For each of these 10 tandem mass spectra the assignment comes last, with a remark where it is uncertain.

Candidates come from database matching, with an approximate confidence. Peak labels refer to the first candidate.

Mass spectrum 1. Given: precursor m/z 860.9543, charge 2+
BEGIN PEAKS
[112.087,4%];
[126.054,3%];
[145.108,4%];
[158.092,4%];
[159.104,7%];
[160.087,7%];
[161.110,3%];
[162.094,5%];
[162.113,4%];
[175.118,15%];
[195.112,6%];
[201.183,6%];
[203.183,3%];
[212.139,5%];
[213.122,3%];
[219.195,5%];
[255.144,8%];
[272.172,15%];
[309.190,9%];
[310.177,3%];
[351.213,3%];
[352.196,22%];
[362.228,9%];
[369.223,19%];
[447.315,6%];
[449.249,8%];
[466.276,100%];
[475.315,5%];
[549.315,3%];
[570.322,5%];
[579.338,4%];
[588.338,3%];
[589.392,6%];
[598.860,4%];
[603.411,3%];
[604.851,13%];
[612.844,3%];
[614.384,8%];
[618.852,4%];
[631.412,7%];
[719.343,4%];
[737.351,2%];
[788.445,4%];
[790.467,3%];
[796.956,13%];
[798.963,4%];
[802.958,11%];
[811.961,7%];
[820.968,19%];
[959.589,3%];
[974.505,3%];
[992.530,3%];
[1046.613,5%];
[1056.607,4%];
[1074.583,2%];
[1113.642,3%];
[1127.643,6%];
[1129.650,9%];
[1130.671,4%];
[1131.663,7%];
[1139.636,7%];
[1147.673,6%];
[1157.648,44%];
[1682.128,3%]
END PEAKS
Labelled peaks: 175.118 y1 +R | 272.172 y2 +P | 369.223 y3 +P | 466.276 y4 +P | 362.228 b1 +(itraq8)-G | 475.315 b2 +L | 631.412 b3 +R | 158.092 y1-NH3 | 255.144 y2-NH3 | 351.213 y3-H2O | 352.196 y3-NH3 | 449.249 y4-NH3 | 549.315 y5-H3PO4 | 614.384 b3-NH3 | 1056.607 b8-H2O | 1157.648 b9-H3PO4 | 579.338 b9-H3PO4(2+) | 447.315 a2 | 603.411 a3 | 811.961 precursor-H3PO4(2+) | 195.112 internal PP | 112.087 immonium R-NH3
Top hit: (itraq8)-GLRPASTST(ph)PPPR [probable, 85%]; (itraq8)-GLRPAS(ph)TSTPPPR [unlikely, 5%]; (itraq8)-GLRPASTS(ph)TPPPR [unlikely, 5%]
The site of the modification is ambiguous.

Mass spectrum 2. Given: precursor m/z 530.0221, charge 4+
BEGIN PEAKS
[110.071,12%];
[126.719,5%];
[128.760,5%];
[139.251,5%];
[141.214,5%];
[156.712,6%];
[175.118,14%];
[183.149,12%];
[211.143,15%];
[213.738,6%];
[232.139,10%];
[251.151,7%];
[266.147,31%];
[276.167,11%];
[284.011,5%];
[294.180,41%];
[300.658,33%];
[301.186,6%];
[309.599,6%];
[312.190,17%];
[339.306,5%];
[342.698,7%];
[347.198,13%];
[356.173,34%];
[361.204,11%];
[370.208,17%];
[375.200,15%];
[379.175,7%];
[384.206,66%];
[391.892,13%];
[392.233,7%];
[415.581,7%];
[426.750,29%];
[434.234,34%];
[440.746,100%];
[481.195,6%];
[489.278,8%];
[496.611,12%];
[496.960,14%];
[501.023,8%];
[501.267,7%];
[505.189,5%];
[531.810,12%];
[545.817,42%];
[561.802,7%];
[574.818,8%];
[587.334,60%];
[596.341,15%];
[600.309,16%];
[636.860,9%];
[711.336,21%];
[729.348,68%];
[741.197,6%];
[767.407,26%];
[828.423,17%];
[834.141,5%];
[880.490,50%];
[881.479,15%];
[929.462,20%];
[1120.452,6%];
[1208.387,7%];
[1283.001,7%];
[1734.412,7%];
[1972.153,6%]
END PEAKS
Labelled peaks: 175.118 y1 +R | 276.167 y2 +T | 434.234 y4 +SA | 266.147 y5(2+) +P | 767.407 b4 | 384.206 b4(2+) | 880.490 b5 +I | 440.746 b5(2+) | 489.278 b6(2+) +P | 545.817 b7(2+) +L | 596.341 b8(2+) +T | 600.309 y6-H3PO4 | 300.658 y6-H3PO4(2+) | 729.348 y7-H3PO4 | 828.423 y8-H3PO4 | 929.462 y9-H3PO4 | 375.200 b4-H2O(2+) | 587.334 b8-H2O(2+) | 183.149 internal IP-CO | 211.143 internal IP | 251.151 internal HI | 294.180 internal PLT-H2O | 312.190 internal PLT | 110.071 immonium H
Top hit: (itraq8)-SHTHIPLTVES(ph)PSATR [confident, 99%]

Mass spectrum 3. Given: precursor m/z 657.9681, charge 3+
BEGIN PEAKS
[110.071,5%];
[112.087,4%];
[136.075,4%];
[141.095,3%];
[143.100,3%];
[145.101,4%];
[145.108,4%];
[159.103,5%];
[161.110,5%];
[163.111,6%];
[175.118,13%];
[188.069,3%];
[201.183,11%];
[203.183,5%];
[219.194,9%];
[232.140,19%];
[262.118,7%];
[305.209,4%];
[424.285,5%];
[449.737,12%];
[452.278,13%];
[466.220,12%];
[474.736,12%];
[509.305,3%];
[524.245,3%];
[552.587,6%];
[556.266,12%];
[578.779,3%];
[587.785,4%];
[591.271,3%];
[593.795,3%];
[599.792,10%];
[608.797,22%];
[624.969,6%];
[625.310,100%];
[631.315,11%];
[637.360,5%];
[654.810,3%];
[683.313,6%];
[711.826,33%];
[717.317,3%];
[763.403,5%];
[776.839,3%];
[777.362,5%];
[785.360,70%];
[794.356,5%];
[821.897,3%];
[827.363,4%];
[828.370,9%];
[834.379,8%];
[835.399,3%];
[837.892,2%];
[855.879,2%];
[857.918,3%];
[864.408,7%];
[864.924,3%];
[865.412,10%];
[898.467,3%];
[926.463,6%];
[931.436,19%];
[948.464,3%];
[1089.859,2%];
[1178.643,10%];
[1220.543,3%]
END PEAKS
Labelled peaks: 175.118 y1 +R | 232.140 y2 +G | 524.245 y4 +YE | 948.464 y9 | 474.736 y9(2+) | 556.266 y10(2+) +Y | 452.278 b1 +(itraq8)-F | 509.305 b2 +G | 637.360 b4 +GA | 777.362 y7-NH3 | 834.379 y8-NH3 | 931.436 y9-NH3 | 466.220 y9-NH3(2+) | 654.810 y13-H3PO4(2+) | 683.313 y14-H3PO4(2+) | 711.826 y15-H3PO4(2+) | 763.403 b6-H3PO4 | 926.463 b7-H3PO4 | 821.897 b14-H3PO4(2+) | 424.285 a1 | 625.310 precursor-H3PO4(3+) | 112.087 immonium R-NH3 | 136.075 immonium Y
Top hit: (itraq8)-FGGAGS(ph)YPGGGRYEGR [confident, 99%]

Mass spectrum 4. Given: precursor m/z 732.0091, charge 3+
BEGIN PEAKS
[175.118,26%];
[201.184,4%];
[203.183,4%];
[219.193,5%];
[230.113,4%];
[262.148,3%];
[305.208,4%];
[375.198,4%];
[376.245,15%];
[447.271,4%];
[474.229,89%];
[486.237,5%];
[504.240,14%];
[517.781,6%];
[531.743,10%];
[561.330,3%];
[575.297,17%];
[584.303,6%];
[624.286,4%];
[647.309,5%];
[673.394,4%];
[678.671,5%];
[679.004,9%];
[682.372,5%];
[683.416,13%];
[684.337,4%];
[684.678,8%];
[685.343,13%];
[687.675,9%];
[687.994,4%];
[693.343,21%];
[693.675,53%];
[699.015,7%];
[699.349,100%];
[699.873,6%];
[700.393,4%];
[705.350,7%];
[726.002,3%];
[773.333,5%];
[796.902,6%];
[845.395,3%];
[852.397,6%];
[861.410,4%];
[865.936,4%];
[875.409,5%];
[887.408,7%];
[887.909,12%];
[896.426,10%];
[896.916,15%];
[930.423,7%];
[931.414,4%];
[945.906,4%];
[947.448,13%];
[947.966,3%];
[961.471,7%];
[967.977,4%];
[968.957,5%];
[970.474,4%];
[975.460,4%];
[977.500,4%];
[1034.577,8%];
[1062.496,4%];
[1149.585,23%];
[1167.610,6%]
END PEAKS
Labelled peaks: 175.118 y1 +R | 375.198 y3 +AE | 504.240 y4 +E | 947.448 y8 | 474.229 y8(2+) | 1062.496 y9 +D | 531.743 y9(2+) | 376.245 b1 +(itraq8)-A | 561.330 b4 +AGG | 624.286 b9(2+) | 486.237 y4-H2O | 930.423 y8-NH3 | 1034.577 b8-H3PO4 | 517.781 b8-H3PO4(2+) | 1149.585 b9-H3PO4 | 575.297 b9-H3PO4(2+) | 796.902 b13-H3PO4(2+) | 961.471 b16-H3PO4(2+) | 699.349 precursor-H3PO4(3+) | 726.002 precursor-H2O(3+)
Top hit: (itraq8)-AAGGARYT(ph)DTRADEAER [probable, 90%]

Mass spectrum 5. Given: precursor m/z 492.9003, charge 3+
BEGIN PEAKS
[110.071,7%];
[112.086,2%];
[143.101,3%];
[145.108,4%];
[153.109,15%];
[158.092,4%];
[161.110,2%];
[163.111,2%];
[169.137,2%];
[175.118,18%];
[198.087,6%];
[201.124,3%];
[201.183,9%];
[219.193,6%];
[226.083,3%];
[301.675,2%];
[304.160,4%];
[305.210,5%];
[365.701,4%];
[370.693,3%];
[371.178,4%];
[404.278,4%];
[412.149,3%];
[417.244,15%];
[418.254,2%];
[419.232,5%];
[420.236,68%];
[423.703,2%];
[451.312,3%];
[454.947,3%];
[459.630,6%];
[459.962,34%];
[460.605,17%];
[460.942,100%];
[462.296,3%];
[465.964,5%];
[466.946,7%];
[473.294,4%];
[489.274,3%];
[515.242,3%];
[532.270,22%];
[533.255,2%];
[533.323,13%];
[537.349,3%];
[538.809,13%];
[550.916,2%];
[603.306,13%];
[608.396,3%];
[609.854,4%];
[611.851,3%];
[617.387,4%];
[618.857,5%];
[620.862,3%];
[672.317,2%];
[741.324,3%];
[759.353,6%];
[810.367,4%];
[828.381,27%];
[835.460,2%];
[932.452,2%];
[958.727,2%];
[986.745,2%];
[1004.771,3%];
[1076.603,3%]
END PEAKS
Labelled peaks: 175.118 y1 +R | 304.160 y2 +E | 417.244 y3 +L | 532.270 y4 +D | 603.306 y5 +A | 420.236 b1 +(itraq8)-D | 533.323 b2 +L | 158.092 y1-NH3 | 515.242 y4-NH3 | 759.353 y7-H3PO4 | 423.703 y8-H3PO4(2+) | 112.086 immonium R-NH3 | 305.210 whole tag
Top hit: (itraq8)-DLSSS(ph)ADLER [possible, 40%]; (itraq8)-DLS(ph)SSADLER [unlikely, 30%]; (itraq8)-DLSS(ph)SADLER [unlikely, 25%]
The site of the modification is ambiguous.

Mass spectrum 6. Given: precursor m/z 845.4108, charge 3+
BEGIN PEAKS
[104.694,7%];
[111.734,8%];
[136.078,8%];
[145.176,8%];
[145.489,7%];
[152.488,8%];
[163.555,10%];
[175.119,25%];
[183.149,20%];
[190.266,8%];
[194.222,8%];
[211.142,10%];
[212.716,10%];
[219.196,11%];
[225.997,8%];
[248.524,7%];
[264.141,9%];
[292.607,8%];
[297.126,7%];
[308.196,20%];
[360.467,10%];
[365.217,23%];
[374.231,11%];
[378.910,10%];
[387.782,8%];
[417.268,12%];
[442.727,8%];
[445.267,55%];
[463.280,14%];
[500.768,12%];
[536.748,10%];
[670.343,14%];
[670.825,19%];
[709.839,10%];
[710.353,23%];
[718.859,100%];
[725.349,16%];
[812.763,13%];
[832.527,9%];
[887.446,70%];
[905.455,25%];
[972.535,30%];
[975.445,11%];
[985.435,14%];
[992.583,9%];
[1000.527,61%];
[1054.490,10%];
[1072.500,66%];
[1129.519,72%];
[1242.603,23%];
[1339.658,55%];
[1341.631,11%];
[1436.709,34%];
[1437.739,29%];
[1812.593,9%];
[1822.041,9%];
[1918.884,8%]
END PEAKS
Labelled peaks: 175.119 y1 +R | 725.349 y6 | 975.445 y8 +SY | 1072.500 y9 +P | 536.748 y9(2+) | 1129.519 y10 +G | 1242.603 y11 +L | 1339.658 y12 +P | 1436.709 y13 +P | 718.859 y13(2+) | 463.280 b2 +(itraq8)-SA | 985.435 b7 | 1054.490 y9-H2O | 710.353 y13-NH3(2+) | 445.267 b2-H2O | 887.446 b7-H3PO4 | 1000.527 b8-H3PO4 | 183.149 internal LP-CO | 211.142 internal LP | 308.196 internal LPP | 365.217 internal PPLG
Top hit: (itraq8)-SAPS(ph)SGNLPPLGPSYSNYSVR [possible, 45%]; (itraq8)-SAPSS(ph)GNLPPLGPSYSNYSVR [unlikely, 35%]; (itraq8)-S(ph)APSSGNLPPLGPSYSNYSVR [unlikely, 15%]
The site of the modification is ambiguous.

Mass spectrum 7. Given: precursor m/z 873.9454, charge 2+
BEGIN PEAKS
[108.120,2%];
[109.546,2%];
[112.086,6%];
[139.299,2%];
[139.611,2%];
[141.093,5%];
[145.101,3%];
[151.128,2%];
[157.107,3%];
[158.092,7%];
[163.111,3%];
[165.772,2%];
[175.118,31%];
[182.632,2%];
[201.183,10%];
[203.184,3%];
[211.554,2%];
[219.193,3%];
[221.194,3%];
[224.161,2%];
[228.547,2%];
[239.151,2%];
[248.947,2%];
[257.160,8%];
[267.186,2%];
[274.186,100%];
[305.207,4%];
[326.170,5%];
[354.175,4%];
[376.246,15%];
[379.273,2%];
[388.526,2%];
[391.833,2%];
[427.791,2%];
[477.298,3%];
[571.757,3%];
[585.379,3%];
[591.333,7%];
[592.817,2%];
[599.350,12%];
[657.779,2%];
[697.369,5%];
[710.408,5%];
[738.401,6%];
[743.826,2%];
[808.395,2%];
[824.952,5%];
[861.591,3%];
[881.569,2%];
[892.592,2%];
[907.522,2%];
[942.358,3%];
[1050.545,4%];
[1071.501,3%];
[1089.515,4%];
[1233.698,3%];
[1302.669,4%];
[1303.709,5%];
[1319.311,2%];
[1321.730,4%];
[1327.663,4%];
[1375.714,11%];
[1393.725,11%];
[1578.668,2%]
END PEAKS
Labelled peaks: 175.118 y1 +R | 274.186 y2 +V | 599.350 y5 +PLD | 376.246 b1 +(itraq8)-A | 477.298 b2 +T | 591.333 b3 +N | 738.401 b4 +F | 157.107 y1-H2O | 158.092 y1-NH3 | 257.160 y2-NH3 | 808.395 b5-NH3 | 1050.545 b7-H3PO4 | 1375.714 b10-H3PO4 | 710.408 a4 | 824.952 precursor-H3PO4(2+) | 326.170 internal PLD | 112.086 immonium R-NH3
Top hit: (itraq8)-ATNFSRS(ph)PLDVR [probable, 85%]; (itraq8)-ATNFS(ph)RSPLDVR [unlikely, 15%]
The site of the modification is ambiguous.

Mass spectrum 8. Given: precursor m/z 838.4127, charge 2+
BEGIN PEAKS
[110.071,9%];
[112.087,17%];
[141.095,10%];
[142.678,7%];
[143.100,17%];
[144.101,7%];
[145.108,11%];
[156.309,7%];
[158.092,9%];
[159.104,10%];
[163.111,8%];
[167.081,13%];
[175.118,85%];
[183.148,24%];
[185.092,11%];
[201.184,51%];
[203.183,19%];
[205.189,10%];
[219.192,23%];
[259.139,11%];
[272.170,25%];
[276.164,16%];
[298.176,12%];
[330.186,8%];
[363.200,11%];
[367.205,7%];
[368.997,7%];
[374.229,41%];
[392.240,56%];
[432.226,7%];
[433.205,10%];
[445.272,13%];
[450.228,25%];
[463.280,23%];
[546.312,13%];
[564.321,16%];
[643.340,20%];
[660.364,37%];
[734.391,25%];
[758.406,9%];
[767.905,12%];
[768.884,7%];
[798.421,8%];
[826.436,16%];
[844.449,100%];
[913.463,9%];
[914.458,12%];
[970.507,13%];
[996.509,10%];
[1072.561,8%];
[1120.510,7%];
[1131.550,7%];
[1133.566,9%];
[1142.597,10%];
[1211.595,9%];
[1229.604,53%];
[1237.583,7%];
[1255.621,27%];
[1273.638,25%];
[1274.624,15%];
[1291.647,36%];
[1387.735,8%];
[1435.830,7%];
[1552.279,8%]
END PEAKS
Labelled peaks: 175.118 y1 +R | 276.164 y2 +T | 363.200 y3 +S | 450.228 y4 +S | 660.364 y6 +PI | 844.449 y8 +PS | 392.240 b1 +(itraq8)-S | 463.280 b2 +A | 564.321 b3 +T | 158.092 y1-NH3 | 259.139 y2-NH3 | 433.205 y4-NH3 | 643.340 y6-NH3 | 826.436 y8-H2O | 913.463 y9-H3PO4 | 445.272 b2-H2O | 546.312 b3-H2O | 734.391 b5-H3PO4 | 167.081 internal PS-H2O | 185.092 internal PS | 298.176 internal SPI | 112.087 immonium R-NH3
Top hit: (itraq8)-SATTS(ph)PSPISSTR [probable, 90%]; (itraq8)-SATT(ph)SPSPISSTR [unlikely, 5%]
The site of the modification is ambiguous.

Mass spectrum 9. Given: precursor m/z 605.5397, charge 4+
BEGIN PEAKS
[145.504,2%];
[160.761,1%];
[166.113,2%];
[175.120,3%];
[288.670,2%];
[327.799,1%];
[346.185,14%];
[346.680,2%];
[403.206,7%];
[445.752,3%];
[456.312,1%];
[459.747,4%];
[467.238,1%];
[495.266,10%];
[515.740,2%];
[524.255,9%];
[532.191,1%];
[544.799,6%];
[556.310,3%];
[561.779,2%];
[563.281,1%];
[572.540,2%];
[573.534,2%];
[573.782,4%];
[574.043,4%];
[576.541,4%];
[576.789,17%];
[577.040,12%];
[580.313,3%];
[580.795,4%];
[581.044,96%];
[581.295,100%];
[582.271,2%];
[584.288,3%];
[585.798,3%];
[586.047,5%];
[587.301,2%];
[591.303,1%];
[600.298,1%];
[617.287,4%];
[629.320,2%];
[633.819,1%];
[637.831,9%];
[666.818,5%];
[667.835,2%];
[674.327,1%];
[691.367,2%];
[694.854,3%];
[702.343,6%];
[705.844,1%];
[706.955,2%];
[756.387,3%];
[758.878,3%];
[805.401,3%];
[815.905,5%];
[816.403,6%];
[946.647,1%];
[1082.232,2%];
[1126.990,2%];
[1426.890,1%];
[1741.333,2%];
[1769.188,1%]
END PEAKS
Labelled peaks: 175.120 y1 +R | 166.113 y2(2+) +R | 288.670 b2(2+) +(itraq8)-RD | 691.367 b3 +D | 346.185 b3(2+) | 805.401 b4 +N | 403.206 b4(2+) | 459.747 b5(2+) +I | 495.266 b6(2+) +A | 544.799 b7(2+) +V | 580.313 b8(2+) +A | 637.831 b9(2+) +D | 694.854 b10(2+) +N | 758.878 b11(2+) +Q | 815.905 b12(2+) +N | 467.238 y8-H3PO4(2+) | 524.255 y9-H3PO4(2+) | 617.287 y11-H3PO4(2+) | 666.818 y12-H3PO4(2+) | 702.343 y13-H3PO4(2+) | 674.327 b3-NH3 | 629.320 b9-NH3(2+) | 581.044 precursor-H3PO4(4+) | 581.295 precursor-H3PO4(4+) 13C | 816.403 b12(2+) 13C
Top hit: (itraq8)-RDDNIAVADNQNSFGS(ph)RR [likely, 70%]; (itraq8)-RDDNIAVADNQNS(ph)FGSRR [unlikely, 25%]
The site of the modification is ambiguous.

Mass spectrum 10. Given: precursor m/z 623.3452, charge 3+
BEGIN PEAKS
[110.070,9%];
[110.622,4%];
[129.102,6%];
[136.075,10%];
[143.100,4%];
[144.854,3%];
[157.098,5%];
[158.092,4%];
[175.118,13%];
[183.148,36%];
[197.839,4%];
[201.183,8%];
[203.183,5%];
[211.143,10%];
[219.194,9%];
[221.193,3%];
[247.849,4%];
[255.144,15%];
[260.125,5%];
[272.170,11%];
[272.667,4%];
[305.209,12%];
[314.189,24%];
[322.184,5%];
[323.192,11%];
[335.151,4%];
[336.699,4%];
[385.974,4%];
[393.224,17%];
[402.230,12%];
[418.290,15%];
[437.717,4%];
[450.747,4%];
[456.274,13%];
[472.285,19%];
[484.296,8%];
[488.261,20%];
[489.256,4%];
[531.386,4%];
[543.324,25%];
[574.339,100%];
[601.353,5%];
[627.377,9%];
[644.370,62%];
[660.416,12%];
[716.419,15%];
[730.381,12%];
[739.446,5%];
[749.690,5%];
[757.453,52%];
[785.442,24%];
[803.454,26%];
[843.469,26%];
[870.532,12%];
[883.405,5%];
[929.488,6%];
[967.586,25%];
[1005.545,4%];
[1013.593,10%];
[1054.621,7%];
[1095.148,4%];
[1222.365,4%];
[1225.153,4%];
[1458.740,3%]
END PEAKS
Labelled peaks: 175.118 y1 +R | 272.170 y2 +P | 472.285 y4 +SL | 543.324 y5 +A | 644.370 y6 +T | 757.453 y7 +L | 870.532 y8 +I | 967.586 y9 +P | 484.296 y9(2+) | 1054.621 y10 +S | 158.092 y1-NH3 | 255.144 y2-NH3 | 739.446 y7-H2O | 323.192 b3-H3PO4(2+) | 716.419 b4-H3PO4 | 803.454 b5-H3PO4 | 402.230 b5-H3PO4(2+) | 1013.593 b7-H3PO4 | 183.148 internal PI-CO | 211.143 internal PI | 260.125 internal TAS | 305.209 whole tag
Top hit: (ac)-S(ph)K(itraq8)TASPILTASLPR [likely, 75%]; (ac)-SK(itraq8)T(ph)ASPILTASLPR [unlikely, 20%]
The site of the modification is ambiguous.

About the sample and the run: The material is from Phaeodactylum tricornutum. Protein cleavage by trypsin. Spectrometer: LTQ Orbitrap Velos.